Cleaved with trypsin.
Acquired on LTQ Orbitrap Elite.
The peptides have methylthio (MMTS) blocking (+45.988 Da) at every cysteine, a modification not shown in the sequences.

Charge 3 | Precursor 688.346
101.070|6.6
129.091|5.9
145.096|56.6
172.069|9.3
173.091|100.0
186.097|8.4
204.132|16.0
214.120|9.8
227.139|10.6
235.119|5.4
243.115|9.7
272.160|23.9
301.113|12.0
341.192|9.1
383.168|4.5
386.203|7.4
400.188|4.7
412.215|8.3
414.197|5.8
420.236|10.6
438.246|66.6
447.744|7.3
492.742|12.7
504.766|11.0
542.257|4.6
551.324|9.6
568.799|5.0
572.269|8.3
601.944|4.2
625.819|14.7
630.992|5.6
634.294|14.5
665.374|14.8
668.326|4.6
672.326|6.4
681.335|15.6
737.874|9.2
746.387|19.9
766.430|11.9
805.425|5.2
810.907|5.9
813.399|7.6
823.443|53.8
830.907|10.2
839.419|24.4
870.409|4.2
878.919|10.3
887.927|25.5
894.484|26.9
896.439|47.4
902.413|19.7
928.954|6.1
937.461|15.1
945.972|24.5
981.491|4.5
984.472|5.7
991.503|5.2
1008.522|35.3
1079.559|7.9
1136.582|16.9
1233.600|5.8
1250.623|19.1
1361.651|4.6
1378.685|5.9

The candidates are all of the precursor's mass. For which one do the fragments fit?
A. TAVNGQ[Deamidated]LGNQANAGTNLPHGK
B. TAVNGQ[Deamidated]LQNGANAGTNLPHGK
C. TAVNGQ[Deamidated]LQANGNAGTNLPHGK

TAVNGQ[Deamidated]LQNGANAGTNLPHGK, candidate B.

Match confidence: confident
Peaks accounted for:
101.070 Q immonium
145.096 a_2
173.091 b_2
204.132 y_2
214.120 int VN
235.119 int PH
272.160 b_3
301.113 int NGQ[Deamidated]
341.192 y_3
386.203 b_4
414.197 int NGQ[Deamidated]L
420.236 y_4-H2O
438.246 y_4
447.744 y_9^2
504.766 y_10^2
551.324 y_5
568.799 y_12^2
572.269 b_6
625.819 y_13^2
665.374 y_6
668.326 b_7-NH3
681.335 y_14-NH3^2
737.874 y_15-NH3^2
746.387 y_15^2
766.430 y_7
805.425 y_8-H2O
810.907 y_16^2
813.399 b_8
823.443 y_8
830.907 y_17-NH3^2
839.419 y_17^2
887.927 y_18-NH3^2
894.484 y_9
896.439 y_18^2
937.461 y_19-NH3^2
945.972 y_19^2
981.491 y_20^2
984.472 b_10
991.503 y_10-NH3
1008.522 y_10
1079.559 y_11
1136.582 y_12
1233.600 y_13-NH3
1250.623 y_13
1361.651 y_14-NH3
1378.685 y_14